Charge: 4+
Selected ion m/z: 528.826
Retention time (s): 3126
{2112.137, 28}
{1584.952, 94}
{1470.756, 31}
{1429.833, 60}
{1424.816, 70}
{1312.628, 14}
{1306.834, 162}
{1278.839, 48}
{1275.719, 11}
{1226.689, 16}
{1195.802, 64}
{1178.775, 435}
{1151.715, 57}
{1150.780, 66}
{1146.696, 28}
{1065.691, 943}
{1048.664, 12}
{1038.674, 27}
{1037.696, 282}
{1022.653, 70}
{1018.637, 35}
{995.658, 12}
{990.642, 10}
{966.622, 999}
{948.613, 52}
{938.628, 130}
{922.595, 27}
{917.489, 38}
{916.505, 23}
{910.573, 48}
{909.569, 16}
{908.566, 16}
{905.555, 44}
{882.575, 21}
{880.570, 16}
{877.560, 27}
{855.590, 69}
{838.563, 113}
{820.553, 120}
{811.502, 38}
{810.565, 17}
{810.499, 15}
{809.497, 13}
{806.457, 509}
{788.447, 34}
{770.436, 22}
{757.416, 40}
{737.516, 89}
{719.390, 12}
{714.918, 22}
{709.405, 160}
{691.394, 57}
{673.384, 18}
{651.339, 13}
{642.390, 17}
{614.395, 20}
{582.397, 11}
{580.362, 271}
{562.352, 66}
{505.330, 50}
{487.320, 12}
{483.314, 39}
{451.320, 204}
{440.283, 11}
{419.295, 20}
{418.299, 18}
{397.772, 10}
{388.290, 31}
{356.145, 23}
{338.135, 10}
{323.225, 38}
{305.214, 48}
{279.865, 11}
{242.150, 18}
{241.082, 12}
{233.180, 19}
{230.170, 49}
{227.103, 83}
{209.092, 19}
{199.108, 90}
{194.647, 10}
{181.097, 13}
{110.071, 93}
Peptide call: (+304.21)-K(+304.21)TQVLQPEEK(+304.21), probability 99%
Elemental formula: C76[13C]21H165N17[15N]6O27 | Calculated monoisotopic mass: 2111.2772 Da | Matched intensity: 76% | Cleavages seen: 9 of 9 | Observed mass: 2111.275 Da
Explained peaks: 199.108 [internal PE-CO]; 209.092 [internal PE-H2O]; 227.103 [internal PE]; 242.150 [internal LQ]; 305.214 [intact tag]; 338.135 [internal PEE-H2O]; 356.145 [internal PEE]; 451.320 [y1]; 562.352 [y2-H2O]; 580.362 [y2]; 691.394 [y3-H2O]; 709.405 [y3]; 737.516 [b1]; 788.447 [y4-H2O]; 806.457 [y4]; 810.565 [a2]; 820.553 [b2-H2O]; 838.563 [b2]; 916.505 [y5-H2O]; 917.489 [y5-NH3]; 938.628 [a3]; 948.613 [b3-H2O]; 966.622 [b3]; 1037.696 [a4]; 1048.664 [b4-NH3]; 1065.691 [b4]; 1150.780 [a5]; 1178.775 [b5]; 1278.839 [a6]; 1306.834 [b6]

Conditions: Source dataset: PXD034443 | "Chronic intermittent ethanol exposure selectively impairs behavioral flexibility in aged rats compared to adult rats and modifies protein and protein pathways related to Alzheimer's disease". The sample is from Rattus norvegicus. The sample: material: hippocampus; time: young adult (8 weeks old at start); tmt mix: ethanol gavage and water gavage rats; fraction: 8. Peptides were produced with trypsin as the protease. The instrument was Q Exactive HF.